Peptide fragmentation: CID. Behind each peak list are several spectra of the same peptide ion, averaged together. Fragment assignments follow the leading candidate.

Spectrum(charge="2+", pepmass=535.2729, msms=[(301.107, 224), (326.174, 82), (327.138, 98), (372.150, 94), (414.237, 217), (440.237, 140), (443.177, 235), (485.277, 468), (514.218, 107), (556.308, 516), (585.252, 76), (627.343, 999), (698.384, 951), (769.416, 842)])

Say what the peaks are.
y4 414.237, y5 485.277, y6 556.308, y7 627.343, y8 698.384, y9 769.416, b3 301.107, b4 372.150, b5 443.177, b6 514.218, b7 585.252, y3-NH3 326.174

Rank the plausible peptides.
* DGQAAAAAAAPR [near certain, 99%]

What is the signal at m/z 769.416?
It is y9 at m/z 769.416: the last 9 residues (AAAAAAAPR), charge 1+.

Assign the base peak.
Ion y7 is the peak at m/z 627.343: the last 7 residues (AAAAAPR), charge 1+.